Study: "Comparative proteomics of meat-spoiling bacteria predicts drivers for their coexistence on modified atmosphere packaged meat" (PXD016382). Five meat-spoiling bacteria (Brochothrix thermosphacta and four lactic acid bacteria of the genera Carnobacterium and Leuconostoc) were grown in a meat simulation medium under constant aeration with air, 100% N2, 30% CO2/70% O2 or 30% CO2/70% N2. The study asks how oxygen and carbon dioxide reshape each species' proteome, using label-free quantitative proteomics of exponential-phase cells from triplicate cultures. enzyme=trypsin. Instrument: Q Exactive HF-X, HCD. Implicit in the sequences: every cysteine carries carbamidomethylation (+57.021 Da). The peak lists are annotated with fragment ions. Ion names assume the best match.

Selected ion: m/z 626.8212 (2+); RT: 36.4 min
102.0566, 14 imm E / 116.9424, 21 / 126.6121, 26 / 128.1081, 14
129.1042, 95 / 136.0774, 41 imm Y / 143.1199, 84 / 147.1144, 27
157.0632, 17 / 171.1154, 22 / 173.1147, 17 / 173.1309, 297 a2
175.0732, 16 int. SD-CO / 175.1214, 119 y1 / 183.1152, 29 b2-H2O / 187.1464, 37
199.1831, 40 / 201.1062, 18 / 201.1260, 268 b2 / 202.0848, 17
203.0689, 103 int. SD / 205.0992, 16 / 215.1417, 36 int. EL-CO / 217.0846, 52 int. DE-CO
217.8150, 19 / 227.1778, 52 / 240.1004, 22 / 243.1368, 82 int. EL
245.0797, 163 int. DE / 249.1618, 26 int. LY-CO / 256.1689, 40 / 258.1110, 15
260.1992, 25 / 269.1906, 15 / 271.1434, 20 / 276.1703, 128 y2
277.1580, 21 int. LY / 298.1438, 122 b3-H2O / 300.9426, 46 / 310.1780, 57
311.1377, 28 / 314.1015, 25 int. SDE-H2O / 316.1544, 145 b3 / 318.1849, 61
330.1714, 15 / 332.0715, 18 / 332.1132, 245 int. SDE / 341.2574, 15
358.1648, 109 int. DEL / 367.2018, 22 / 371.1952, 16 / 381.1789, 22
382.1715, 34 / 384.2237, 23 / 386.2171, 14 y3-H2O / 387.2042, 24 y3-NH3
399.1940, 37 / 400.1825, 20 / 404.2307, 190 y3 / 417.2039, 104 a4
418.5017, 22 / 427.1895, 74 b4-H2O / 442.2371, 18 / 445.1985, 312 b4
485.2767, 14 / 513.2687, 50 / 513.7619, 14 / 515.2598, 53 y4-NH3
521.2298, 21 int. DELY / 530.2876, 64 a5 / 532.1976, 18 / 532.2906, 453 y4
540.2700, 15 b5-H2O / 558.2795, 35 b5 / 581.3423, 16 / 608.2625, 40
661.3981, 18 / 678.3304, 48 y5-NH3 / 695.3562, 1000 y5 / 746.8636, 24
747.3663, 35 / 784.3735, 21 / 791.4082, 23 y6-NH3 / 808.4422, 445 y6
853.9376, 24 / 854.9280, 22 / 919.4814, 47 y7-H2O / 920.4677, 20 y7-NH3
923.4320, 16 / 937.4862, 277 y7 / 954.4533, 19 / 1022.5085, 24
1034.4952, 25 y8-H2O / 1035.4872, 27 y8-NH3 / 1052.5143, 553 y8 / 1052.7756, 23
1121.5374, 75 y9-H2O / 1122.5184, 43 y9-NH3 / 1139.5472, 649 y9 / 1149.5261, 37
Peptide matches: {"ISDELYQQTR": "99%"}
Molecular formula: C53H85N15O20
Mass error: +14.6 ppm
Bond coverage: 9 of 9
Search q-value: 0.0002
From protein: Carboxymuconolactone decarboxylase family protein (RAK27_09100, A0AAW9JTF1)
Protein's organism: Carnobacterium maltaromaticum
Precursor neutral mass: 1251.628 Da
Residues the ladder does not order: none